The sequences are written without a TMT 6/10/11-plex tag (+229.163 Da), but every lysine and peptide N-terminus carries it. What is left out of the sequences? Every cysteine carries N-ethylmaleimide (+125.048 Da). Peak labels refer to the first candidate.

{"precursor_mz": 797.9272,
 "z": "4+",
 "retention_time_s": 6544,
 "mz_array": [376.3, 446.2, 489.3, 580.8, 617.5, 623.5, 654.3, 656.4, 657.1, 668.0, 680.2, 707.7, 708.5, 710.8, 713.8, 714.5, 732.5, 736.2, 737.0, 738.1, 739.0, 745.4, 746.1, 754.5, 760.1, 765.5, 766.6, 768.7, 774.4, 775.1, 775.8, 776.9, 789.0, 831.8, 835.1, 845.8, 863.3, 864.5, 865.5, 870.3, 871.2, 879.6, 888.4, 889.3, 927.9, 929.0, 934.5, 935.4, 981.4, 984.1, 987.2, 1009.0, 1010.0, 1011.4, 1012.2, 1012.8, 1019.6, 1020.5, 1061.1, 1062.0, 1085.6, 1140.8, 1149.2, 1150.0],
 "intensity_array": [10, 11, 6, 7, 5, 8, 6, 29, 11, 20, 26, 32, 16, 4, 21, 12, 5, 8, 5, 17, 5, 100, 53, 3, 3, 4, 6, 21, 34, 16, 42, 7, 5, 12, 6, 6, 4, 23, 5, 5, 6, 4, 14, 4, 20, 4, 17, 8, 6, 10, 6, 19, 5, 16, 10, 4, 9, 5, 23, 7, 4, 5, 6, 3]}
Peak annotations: y1 376.3 | y3 654.3 | y5 864.5 | y13++ 1085.6 | b6++ 446.2 | b7 1019.6 | b15+++ 775.8 | b9++ or y7++ 668.0 | b13++ or y11++ 927.9 | y5 M+1 865.5 | b7 M+1 1020.5
Suggested sequence: GGFREDQWEEEFDKIPLFMK (99%)
Formula: C139[13C]12H225N30[15N]3O40S; Calculated monoisotopic mass: 3187.6621 Da; Precursor error: +5.5 ppm; Observed mass: 3187.680 Da

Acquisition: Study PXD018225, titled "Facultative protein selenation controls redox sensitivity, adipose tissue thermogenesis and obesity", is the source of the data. Sample from Mus musculus. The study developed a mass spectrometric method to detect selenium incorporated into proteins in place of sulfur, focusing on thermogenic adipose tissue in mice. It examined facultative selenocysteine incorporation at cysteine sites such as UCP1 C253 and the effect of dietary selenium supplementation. Proteins were subjected to digestion with trypsin. Instrument: LTQ Orbitrap Velos, CID. Fragment masses are of low resolution, good to about 0.5 m/z.